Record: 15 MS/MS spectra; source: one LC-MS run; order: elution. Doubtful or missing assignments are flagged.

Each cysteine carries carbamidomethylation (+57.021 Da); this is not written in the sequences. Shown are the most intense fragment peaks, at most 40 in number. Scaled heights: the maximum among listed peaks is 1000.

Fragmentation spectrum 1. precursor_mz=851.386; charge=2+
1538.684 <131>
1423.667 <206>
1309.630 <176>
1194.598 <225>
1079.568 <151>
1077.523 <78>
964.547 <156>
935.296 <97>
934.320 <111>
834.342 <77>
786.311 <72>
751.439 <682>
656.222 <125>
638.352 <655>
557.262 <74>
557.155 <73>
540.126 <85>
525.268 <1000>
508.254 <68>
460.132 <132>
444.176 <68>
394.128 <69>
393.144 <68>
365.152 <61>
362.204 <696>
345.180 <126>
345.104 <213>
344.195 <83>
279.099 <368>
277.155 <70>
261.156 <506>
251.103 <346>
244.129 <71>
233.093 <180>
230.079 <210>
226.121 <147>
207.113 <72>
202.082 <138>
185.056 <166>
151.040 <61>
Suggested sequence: YDNN[+0.9840]DDNVLLYTNK - high; YDN[+0.9840]NDDNVLLYTNK - very low
Annotation (top candidate):
1538.684 <131> = y13
1423.667 <206> = y12
1309.630 <176> = y11
1194.598 <225> = y10
1079.568 <151> = y9
1077.523 <78> = ?
964.547 <156> = y8
935.296 <97> = ?
934.320 <111> = ?
834.342 <77> = ?
786.311 <72> = ?
751.439 <682> = y6
656.222 <125> = ?
638.352 <655> = y5
557.262 <74> = ?
557.155 <73> = ?
540.126 <85> = ?
525.268 <1000> = y4
508.254 <68> = ?
460.132 <132> = internal-DNN[+0.9840]D
444.176 <68> = internal-DDNV
394.128 <69> = ?
393.144 <68> = b3
365.152 <61> = a3
362.204 <696> = y3
345.180 <126> = y3-NH3
345.104 <213> = internal-DNN[+0.9840]
344.195 <83> = y3-H2O
279.099 <368> = b2
277.155 <70> = internal-LY
261.156 <506> = y2
251.103 <346> = a2
244.129 <71> = y2-NH3
233.093 <180> = ?
230.079 <210> = internal-DN
226.121 <147> = ?
207.113 <72> = ?
202.082 <138> = internal-DN-CO
185.056 <166> = ?
151.040 <61> = ?

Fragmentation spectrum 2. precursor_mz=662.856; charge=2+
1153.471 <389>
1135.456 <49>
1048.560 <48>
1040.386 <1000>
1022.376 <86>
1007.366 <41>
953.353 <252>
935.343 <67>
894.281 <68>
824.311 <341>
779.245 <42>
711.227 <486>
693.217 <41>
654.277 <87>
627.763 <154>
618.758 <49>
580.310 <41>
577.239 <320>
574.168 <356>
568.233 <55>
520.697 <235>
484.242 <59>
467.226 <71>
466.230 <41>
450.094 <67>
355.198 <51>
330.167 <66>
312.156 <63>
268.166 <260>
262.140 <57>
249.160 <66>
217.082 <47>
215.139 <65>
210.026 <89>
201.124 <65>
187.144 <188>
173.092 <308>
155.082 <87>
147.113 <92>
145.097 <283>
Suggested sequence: YLTDLTTSPVSK - low
Annotation:
1153.471 <389> = ?
1135.456 <49> = ?
1048.560 <48> = y10
1040.386 <1000> = ?
1022.376 <86> = ?
1007.366 <41> = ?
953.353 <252> = ?
935.343 <67> = ?
894.281 <68> = ?
824.311 <341> = ?
779.245 <42> = ?
711.227 <486> = ?
693.217 <41> = ?
654.277 <87> = ?
627.763 <154> = ?
618.758 <49> = ?
580.310 <41> = ?
577.239 <320> = ?
574.168 <356> = ?
568.233 <55> = ?
520.697 <235> = ?
484.242 <59> = ?
467.226 <71> = ?
466.230 <41> = ?
450.094 <67> = ?
355.198 <51> = ?
330.167 <66> = ?
312.156 <63> = ?
268.166 <260> = ?
262.140 <57> = ?
249.160 <66> = a2
217.082 <47> = ?
215.139 <65> = ?
210.026 <89> = ?
201.124 <65> = ?
187.144 <188> = ?
173.092 <308> = ?
155.082 <87> = ?
147.113 <92> = y1
145.097 <283> = ?

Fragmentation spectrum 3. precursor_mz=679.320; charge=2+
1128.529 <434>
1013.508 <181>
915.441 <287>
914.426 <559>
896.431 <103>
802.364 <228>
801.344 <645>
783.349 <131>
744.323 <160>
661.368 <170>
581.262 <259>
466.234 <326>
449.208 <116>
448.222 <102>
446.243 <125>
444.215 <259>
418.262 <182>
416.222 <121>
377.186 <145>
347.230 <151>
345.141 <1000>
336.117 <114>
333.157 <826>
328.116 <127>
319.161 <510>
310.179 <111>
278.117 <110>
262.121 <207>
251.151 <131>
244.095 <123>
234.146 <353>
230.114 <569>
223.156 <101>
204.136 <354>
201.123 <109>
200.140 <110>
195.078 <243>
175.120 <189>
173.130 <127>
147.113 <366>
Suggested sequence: TQDVIGYDFN[+0.9840]GK - very high
Annotation:
1128.529 <434> = y10
1013.508 <181> = y9
915.441 <287> = ?
914.426 <559> = y8
896.431 <103> = y8-H2O
802.364 <228> = ?
801.344 <645> = y7
783.349 <131> = ?
744.323 <160> = y6
661.368 <170> = ?
581.262 <259> = y5
466.234 <326> = y4
449.208 <116> = y4-NH3
448.222 <102> = y4-H2O
446.243 <125> = ?
444.215 <259> = b4
418.262 <182> = ?
416.222 <121> = ?
377.186 <145> = ?
347.230 <151> = ?
345.141 <1000> = b3
336.117 <114> = ?
333.157 <826> = ?
328.116 <127> = b3-NH3
319.161 <510> = y3
310.179 <111> = ?
278.117 <110> = ?
262.121 <207> = ?
251.151 <131> = ?
244.095 <123> = internal-QD
234.146 <353> = ?
230.114 <569> = b2
223.156 <101> = ?
204.136 <354> = y2
201.123 <109> = ?
200.140 <110> = ?
195.078 <243> = ?
175.120 <189> = ?
173.130 <127> = ?
147.113 <366> = y1

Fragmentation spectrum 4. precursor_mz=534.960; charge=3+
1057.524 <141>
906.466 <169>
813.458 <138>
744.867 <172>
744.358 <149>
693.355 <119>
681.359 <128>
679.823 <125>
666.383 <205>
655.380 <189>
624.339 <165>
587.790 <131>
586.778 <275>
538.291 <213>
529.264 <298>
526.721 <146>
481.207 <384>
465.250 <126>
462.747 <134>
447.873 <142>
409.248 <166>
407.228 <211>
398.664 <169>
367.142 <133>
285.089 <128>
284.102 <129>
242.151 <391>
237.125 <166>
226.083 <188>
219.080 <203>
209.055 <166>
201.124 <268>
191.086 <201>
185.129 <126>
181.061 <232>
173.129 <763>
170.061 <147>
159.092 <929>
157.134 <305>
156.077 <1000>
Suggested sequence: LQALDGNHVSLVSLH - low
Annotation:
1057.524 <141> = ?
906.466 <169> = ?
813.458 <138> = ?
744.867 <172> = ?
744.358 <149> = ?
693.355 <119> = ?
681.359 <128> = y13²⁺
679.823 <125> = ?
666.383 <205> = ?
655.380 <189> = y6
624.339 <165> = b12²⁺
587.790 <131> = ?
586.778 <275> = ?
538.291 <213> = ?
529.264 <298> = ?
526.721 <146> = ?
481.207 <384> = ?
465.250 <126> = ?
462.747 <134> = ?
447.873 <142> = ?
409.248 <166> = b4-NH3
407.228 <211> = ?
398.664 <169> = ?
367.142 <133> = ?
285.089 <128> = ?
284.102 <129> = ?
242.151 <391> = b2
237.125 <166> = ?
226.083 <188> = ?
219.080 <203> = ?
209.055 <166> = ?
201.124 <268> = ?
191.086 <201> = ?
185.129 <126> = ?
181.061 <232> = ?
173.129 <763> = ?
170.061 <147> = ?
159.092 <929> = ?
157.134 <305> = ?
156.077 <1000> = y1

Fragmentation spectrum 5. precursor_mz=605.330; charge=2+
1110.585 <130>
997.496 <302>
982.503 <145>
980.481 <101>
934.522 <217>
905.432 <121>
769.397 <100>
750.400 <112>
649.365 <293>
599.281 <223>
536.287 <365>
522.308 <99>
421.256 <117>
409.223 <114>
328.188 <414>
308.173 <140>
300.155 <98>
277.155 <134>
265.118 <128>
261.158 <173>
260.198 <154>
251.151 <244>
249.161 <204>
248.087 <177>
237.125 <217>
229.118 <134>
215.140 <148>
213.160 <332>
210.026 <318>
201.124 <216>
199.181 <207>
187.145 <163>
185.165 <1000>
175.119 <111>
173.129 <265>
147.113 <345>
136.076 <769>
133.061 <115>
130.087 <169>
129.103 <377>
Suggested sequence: VLDLAVHITN[+0.9840]N - high
Annotation:
1110.585 <130> = y10
997.496 <302> = y9
982.503 <145> = ?
980.481 <101> = y9-NH3
934.522 <217> = ?
905.432 <121> = ?
769.397 <100> = y7
750.400 <112> = ?
649.365 <293> = ?
599.281 <223> = y5
536.287 <365> = ?
522.308 <99> = ?
421.256 <117> = internal-LAVH
409.223 <114> = ?
328.188 <414> = b3
308.173 <140> = internal-AVH
300.155 <98> = internal-DLA
277.155 <134> = ?
265.118 <128> = ?
261.158 <173> = ?
260.198 <154> = ?
251.151 <244> = ?
249.161 <204> = ?
248.087 <177> = y2
237.125 <217> = ?
229.118 <134> = ?
215.140 <148> = ?
213.160 <332> = b2
210.026 <318> = ?
201.124 <216> = ?
199.181 <207> = ?
187.145 <163> = ?
185.165 <1000> = a2
175.119 <111> = ?
173.129 <265> = ?
147.113 <345> = ?
136.076 <769> = ?
133.061 <115> = y1
130.087 <169> = ?
129.103 <377> = ?

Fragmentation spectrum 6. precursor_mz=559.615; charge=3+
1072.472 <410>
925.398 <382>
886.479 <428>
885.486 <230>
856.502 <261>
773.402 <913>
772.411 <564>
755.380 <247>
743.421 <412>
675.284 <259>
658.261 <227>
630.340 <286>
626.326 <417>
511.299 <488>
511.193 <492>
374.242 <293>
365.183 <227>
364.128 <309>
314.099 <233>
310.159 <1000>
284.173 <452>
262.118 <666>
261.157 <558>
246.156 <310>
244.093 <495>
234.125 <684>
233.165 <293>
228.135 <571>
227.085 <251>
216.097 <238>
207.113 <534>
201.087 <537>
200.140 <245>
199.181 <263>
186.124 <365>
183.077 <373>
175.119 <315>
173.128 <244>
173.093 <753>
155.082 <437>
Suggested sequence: EALNESFLFN[+0.9840]HLNK - very high
Annotation:
1072.472 <410> = ?
925.398 <382> = ?
886.479 <428> = y7
885.486 <230> = ?
856.502 <261> = ?
773.402 <913> = y6
772.411 <564> = ?
755.380 <247> = ?
743.421 <412> = ?
675.284 <259> = ?
658.261 <227> = ?
630.340 <286> = ?
626.326 <417> = y5
511.299 <488> = y4
511.193 <492> = ?
374.242 <293> = y3
365.183 <227> = ?
364.128 <309> = ?
314.099 <233> = ?
310.159 <1000> = ?
284.173 <452> = ?
262.118 <666> = ?
261.157 <558> = y2
246.156 <310> = ?
244.093 <495> = ?
234.125 <684> = ?
233.165 <293> = ?
228.135 <571> = ?
227.085 <251> = ?
216.097 <238> = ?
207.113 <534> = ?
201.087 <537> = b2
200.140 <245> = ?
199.181 <263> = ?
186.124 <365> = ?
183.077 <373> = b2-H2O
175.119 <315> = ?
173.128 <244> = ?
173.093 <753> = a2
155.082 <437> = ?

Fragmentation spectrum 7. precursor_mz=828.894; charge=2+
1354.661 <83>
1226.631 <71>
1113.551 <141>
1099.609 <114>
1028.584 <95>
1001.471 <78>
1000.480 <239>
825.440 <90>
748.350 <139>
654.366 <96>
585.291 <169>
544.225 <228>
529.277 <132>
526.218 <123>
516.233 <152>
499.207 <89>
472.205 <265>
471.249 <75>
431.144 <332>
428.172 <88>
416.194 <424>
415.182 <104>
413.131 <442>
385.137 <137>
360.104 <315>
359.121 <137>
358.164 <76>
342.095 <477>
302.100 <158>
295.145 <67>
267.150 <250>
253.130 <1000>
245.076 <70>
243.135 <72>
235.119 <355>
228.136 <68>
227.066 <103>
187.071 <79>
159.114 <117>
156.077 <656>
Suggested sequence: EDDALINEDIIYPH - very high
Annotation:
1354.661 <83> = ?
1226.631 <71> = y10
1113.551 <141> = y9
1099.609 <114> = ?
1028.584 <95> = ?
1001.471 <78> = ?
1000.480 <239> = y8
825.440 <90> = ?
748.350 <139> = ?
654.366 <96> = ?
585.291 <169> = ?
544.225 <228> = b5
529.277 <132> = y4
526.218 <123> = b5-H2O
516.233 <152> = a5
499.207 <89> = ?
472.205 <265> = internal-INED
471.249 <75> = internal-EDII
431.144 <332> = b4
428.172 <88> = ?
416.194 <424> = y3
415.182 <104> = internal-DDAL
413.131 <442> = b4-H2O
385.137 <137> = ?
360.104 <315> = b3
359.121 <137> = internal-NED
358.164 <76> = internal-EDI
342.095 <477> = b3-H2O
302.100 <158> = internal-DDA
295.145 <67> = ?
267.150 <250> = ?
253.130 <1000> = y2
245.076 <70> = b2
243.135 <72> = ?
235.119 <355> = y2-H2O
228.136 <68> = internal-IN
227.066 <103> = b2-H2O
187.071 <79> = internal-DA
159.114 <117> = ?
156.077 <656> = y1

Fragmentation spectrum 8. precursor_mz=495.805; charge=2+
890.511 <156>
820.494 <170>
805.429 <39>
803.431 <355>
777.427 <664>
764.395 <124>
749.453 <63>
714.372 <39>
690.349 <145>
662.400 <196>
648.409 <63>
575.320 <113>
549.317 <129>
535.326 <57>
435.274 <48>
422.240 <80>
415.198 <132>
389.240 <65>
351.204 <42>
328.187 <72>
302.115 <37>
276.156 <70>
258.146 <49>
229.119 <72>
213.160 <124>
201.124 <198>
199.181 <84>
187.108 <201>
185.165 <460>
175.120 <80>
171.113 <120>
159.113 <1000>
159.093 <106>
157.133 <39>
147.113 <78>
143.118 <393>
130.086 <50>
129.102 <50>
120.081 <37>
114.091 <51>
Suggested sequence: GIATLIAGFK - very high
Annotation:
890.511 <156> = ?
820.494 <170> = y8
805.429 <39> = ?
803.431 <355> = ?
777.427 <664> = ?
764.395 <124> = ?
749.453 <63> = y7
714.372 <39> = ?
690.349 <145> = ?
662.400 <196> = ?
648.409 <63> = y6
575.320 <113> = ?
549.317 <129> = ?
535.326 <57> = y5
435.274 <48> = ?
422.240 <80> = y4
415.198 <132> = ?
389.240 <65> = ?
351.204 <42> = y3
328.187 <72> = ?
302.115 <37> = ?
276.156 <70> = ?
258.146 <49> = ?
229.119 <72> = ?
213.160 <124> = ?
201.124 <198> = ?
199.181 <84> = ?
187.108 <201> = ?
185.165 <460> = ?
175.120 <80> = ?
171.113 <120> = b2
159.113 <1000> = ?
159.093 <106> = ?
157.133 <39> = ?
147.113 <78> = y1
143.118 <393> = a2
130.086 <50> = y1-NH3
129.102 <50> = y1-H2O
120.081 <37> = imm F
114.091 <51> = ?

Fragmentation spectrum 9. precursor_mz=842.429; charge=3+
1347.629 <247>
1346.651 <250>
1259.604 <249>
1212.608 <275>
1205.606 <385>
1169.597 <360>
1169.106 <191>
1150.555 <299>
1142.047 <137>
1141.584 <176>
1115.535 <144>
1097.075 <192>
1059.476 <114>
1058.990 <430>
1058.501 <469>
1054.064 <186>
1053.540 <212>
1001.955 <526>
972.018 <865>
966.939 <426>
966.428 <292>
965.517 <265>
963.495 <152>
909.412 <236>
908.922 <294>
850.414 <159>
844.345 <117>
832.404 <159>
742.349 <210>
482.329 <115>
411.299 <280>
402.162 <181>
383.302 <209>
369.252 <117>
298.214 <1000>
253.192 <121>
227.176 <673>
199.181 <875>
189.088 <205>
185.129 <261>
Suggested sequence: LIALLANGEFHSGE[-18.0106]QLGETLGMSR - very low
Annotation:
1347.629 <247> = ?
1346.651 <250> = y13
1259.604 <249> = y12
1212.608 <275> = ?
1205.606 <385> = ?
1169.597 <360> = ?
1169.106 <191> = ?
1150.555 <299> = ?
1142.047 <137> = ?
1141.584 <176> = ?
1115.535 <144> = ?
1097.075 <192> = ?
1059.476 <114> = ?
1058.990 <430> = ?
1058.501 <469> = ?
1054.064 <186> = ?
1053.540 <212> = ?
1001.955 <526> = ?
972.018 <865> = ?
966.939 <426> = ?
966.428 <292> = ?
965.517 <265> = ?
963.495 <152> = y9
909.412 <236> = ?
908.922 <294> = y17²⁺
850.414 <159> = y8
844.345 <117> = ?
832.404 <159> = y8-H2O
742.349 <210> = y14²⁺
482.329 <115> = ?
411.299 <280> = b4
402.162 <181> = ?
383.302 <209> = a4
369.252 <117> = internal-ALLA
298.214 <1000> = b3
253.192 <121> = ?
227.176 <673> = b2
199.181 <875> = a2
189.088 <205> = ?
185.129 <261> = ?

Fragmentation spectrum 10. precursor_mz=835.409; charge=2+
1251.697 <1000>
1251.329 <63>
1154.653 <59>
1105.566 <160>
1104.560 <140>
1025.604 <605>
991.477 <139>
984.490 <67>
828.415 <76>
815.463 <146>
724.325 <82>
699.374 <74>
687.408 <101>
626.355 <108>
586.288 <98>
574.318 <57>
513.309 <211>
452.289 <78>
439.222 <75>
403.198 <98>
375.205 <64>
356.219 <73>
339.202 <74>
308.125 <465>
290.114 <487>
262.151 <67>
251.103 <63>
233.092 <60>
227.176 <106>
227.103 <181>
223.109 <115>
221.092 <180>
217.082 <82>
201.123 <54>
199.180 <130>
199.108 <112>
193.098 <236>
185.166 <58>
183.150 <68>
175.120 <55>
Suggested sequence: YSSEVLYELFYEK - high
Annotation:
1251.697 <1000> = ?
1251.329 <63> = ?
1154.653 <59> = ?
1105.566 <160> = y8 13C
1104.560 <140> = y8
1025.604 <605> = ?
991.477 <139> = y7
984.490 <67> = ?
828.415 <76> = y6
815.463 <146> = ?
724.325 <82> = ?
699.374 <74> = y5
687.408 <101> = ?
626.355 <108> = ?
586.288 <98> = y4
574.318 <57> = ?
513.309 <211> = ?
452.289 <78> = ?
439.222 <75> = y3
403.198 <98> = ?
375.205 <64> = ?
356.219 <73> = ?
339.202 <74> = ?
308.125 <465> = ?
290.114 <487> = ?
262.151 <67> = ?
251.103 <63> = b2
233.092 <60> = b2-H2O
227.176 <106> = ?
227.103 <181> = ?
223.109 <115> = a2
221.092 <180> = ?
217.082 <82> = ?
201.123 <54> = ?
199.180 <130> = ?
199.108 <112> = ?
193.098 <236> = ?
185.166 <58> = ?
183.150 <68> = ?
175.120 <55> = ?

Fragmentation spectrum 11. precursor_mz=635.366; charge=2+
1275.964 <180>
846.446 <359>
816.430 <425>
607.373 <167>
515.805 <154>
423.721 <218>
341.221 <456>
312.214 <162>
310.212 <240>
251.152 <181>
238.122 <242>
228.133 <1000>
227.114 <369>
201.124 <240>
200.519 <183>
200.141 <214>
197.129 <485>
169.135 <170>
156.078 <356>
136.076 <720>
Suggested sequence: LNLLLYEAIAH - very high
Annotation:
1275.964 <180> = ?
846.446 <359> = ?
816.430 <425> = y7
607.373 <167> = ?
515.805 <154> = ?
423.721 <218> = ?
341.221 <456> = b3
312.214 <162> = ?
310.212 <240> = ?
251.152 <181> = ?
238.122 <242> = ?
228.133 <1000> = b2
227.114 <369> = y2
201.124 <240> = ?
200.519 <183> = ?
200.141 <214> = a2
197.129 <485> = ?
169.135 <170> = ?
156.078 <356> = y1
136.076 <720> = imm Y

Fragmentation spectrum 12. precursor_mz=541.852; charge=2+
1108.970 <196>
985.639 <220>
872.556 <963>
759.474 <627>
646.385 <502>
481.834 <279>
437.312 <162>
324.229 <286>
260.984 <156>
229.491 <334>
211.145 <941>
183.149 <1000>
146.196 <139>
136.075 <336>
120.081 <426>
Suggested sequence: PLLLSVLTAR - low; PILILKETR - very low
Annotation (top candidate):
1108.970 <196> = ?
985.639 <220> = y9
872.556 <963> = y8
759.474 <627> = y7
646.385 <502> = y6
481.834 <279> = ?
437.312 <162> = b4
324.229 <286> = b3
260.984 <156> = ?
229.491 <334> = ?
211.145 <941> = b2
183.149 <1000> = a2
146.196 <139> = ?
136.075 <336> = ?
120.081 <426> = ?

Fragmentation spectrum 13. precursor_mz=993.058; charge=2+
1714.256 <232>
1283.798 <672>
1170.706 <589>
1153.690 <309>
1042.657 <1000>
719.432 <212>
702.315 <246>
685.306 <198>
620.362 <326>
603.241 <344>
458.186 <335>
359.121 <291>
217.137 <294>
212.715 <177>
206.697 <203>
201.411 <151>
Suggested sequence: MIDENVIQPLLVTSTAIK - high
Annotation:
1714.256 <232> = ?
1283.798 <672> = y12
1170.706 <589> = y11
1153.690 <309> = y11-NH3
1042.657 <1000> = y10
719.432 <212> = y7
702.315 <246> = b6
685.306 <198> = ?
620.362 <326> = y6
603.241 <344> = b5
458.186 <335> = internal-DENV
359.121 <291> = internal-DEN
217.137 <294> = a2
212.715 <177> = ?
206.697 <203> = ?
201.411 <151> = ?

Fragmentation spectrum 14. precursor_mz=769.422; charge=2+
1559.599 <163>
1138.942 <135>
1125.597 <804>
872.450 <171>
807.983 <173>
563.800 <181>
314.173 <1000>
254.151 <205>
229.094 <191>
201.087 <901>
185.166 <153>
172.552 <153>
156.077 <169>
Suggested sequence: AEIVPGVLFIDEVH - high
Annotation:
1559.599 <163> = ?
1138.942 <135> = ?
1125.597 <804> = y10
872.450 <171> = y7
807.983 <173> = ?
563.800 <181> = ?
314.173 <1000> = b3
254.151 <205> = internal-VPG
229.094 <191> = ?
201.087 <901> = b2
185.166 <153> = ?
172.552 <153> = ?
156.077 <169> = y1

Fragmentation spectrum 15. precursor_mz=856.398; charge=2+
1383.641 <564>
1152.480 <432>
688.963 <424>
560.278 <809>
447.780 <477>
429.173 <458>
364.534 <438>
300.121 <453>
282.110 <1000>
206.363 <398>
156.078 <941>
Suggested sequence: DPSFLIQEAFYNMH - low
Annotation:
1383.641 <564> = ?
1152.480 <432> = ?
688.963 <424> = ?
560.278 <809> = b5
447.780 <477> = ?
429.173 <458> = b4-H2O
364.534 <438> = ?
300.121 <453> = b3
282.110 <1000> = b3-H2O
206.363 <398> = ?
156.078 <941> = y1

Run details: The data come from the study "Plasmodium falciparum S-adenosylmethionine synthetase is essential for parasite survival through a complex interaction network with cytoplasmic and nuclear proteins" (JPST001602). The digesting enzyme was trypsin. Which fragmentation method? HCD.